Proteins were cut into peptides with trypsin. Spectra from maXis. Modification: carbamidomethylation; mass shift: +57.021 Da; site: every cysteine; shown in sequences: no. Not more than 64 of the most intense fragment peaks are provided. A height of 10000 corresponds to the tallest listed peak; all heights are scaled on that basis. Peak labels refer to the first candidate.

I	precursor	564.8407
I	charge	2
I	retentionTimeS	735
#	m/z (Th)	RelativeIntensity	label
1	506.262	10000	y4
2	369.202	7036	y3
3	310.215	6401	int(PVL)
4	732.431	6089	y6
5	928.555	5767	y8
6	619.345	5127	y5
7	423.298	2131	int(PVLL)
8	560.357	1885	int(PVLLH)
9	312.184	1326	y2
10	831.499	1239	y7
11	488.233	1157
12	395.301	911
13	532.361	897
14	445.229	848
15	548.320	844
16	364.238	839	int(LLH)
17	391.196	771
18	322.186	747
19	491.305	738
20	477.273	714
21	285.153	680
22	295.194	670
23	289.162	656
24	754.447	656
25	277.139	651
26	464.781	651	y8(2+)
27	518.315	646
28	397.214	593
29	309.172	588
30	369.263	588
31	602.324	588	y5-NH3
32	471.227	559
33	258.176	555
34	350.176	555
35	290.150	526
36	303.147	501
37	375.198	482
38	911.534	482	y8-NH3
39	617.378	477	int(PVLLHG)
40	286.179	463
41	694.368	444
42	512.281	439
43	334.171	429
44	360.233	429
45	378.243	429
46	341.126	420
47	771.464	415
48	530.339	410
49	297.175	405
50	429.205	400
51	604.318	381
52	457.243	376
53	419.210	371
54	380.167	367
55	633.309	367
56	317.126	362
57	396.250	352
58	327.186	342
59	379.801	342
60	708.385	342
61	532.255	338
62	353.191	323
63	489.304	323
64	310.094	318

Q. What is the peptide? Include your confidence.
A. TVPVLLHGHR
Reliability: 99%
Other possibilities: none found

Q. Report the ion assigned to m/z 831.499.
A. m/z 831.499 represents y7, namely the last 7 residues (VLLHGHR), charge 1+.

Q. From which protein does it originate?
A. glutathione transferase (F2DZP5), residues 54 to 63; number of other genes with the same peptide: 2.

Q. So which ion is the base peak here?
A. Ion: y4. m/z: 506.262. Corresponds to the last 4 residues (HGHR), charge 1+.